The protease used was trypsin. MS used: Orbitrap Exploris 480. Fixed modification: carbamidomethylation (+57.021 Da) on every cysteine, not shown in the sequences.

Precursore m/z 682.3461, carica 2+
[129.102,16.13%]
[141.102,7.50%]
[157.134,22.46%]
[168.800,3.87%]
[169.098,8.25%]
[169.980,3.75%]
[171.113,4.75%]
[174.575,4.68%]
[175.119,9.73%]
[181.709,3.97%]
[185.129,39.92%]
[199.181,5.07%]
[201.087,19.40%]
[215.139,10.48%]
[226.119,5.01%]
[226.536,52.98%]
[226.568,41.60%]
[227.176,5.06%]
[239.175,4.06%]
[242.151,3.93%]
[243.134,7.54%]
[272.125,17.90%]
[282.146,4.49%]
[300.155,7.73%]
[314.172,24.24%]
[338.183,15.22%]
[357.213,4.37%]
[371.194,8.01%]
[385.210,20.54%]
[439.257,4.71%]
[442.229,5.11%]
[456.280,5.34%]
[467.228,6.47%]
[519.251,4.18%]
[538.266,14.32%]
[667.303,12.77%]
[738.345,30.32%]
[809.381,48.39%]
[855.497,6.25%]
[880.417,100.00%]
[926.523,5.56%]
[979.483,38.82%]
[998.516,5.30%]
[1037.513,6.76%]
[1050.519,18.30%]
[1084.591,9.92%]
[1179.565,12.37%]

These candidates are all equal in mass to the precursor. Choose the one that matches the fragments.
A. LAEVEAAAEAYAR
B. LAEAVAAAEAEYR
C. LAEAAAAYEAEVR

The answer is B. The matched b and y ions number 5 for A, 14 for B and 7 for C.

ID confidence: near certain
Peak annotations: a2 at 157.134, int. AV at 171.113, y1 at 175.119, b2 at 185.129, int. AE at 201.087, int. AVA at 242.151, int. AEA at 272.125, int. EAV-H2O at 282.146, int. EAV at 300.155, b3 at 314.172, y2 at 338.183, a4 at 357.213, int. AEAV at 371.194, b4 at 385.210, y3 at 467.228, y4 at 538.266, y5 at 667.303, y6 at 738.345, y7 at 809.381, y8 at 880.417, y9 at 979.483, y10 at 1050.519, y11 at 1179.565